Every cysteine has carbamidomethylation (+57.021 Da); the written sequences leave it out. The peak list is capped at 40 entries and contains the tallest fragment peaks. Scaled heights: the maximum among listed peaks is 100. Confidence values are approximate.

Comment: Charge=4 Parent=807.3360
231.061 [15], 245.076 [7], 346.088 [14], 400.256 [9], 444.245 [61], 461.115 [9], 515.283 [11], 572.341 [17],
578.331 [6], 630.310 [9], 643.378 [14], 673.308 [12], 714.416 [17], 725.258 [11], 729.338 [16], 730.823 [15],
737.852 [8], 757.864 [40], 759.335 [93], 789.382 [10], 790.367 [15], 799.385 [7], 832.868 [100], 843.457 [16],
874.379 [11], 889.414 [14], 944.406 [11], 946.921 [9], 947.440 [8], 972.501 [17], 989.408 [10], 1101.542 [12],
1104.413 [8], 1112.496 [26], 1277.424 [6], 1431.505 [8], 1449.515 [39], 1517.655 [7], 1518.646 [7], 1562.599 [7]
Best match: ATKVDDEDDDDDDLFGDDEEEEAAKPAEK 0.99
PTMs: none
Formula: C131H196N32O63
Calculated monoisotopic mass: 3225.3117 Da
Mass error: +1.0 ppm
Intensity explained: 78%
Bond coverage: 18 of 28
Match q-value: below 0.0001
Taxon: Ectocarpus siliculosus
Neutral mass: 3225.315 Da
Annotated peaks: 231.06: int DD; 245.08: int DE; 346.09: int DDD; 400.26: b4; 444.25: y4; 461.12: int DDDD; 515.28: b5; 572.34: y5; 630.31: b6; 643.38: y6; 673.31: y12^2; 714.42: y7; 725.26: b13^2; 730.82: y13^2; 759.34: y14^2; 832.87: y15^2; 843.46: y8; 874.38: b8; 889.41: y16^2; 946.92: y17^2; 972.50: y9; 989.41: b9; 1101.54: y10; 1431.51: b13-H2O; 1449.52: b13; 1517.66: y14; 1518.65: y14+i; 1562.60: b14

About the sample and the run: Sample origin: Ectocarpus siliculosus. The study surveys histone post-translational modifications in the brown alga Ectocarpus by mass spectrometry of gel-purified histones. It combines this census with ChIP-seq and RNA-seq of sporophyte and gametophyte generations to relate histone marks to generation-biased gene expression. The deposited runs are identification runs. Experimental condition: strain: Ec32; material: histones from isolated nuclei; extract: acid-extracted histones, SDS-PAGE gel band, protease digest. The enzyme used for digestion was trypsin. Instrument and fragmentation method: Q Exactive HF-X, HCD.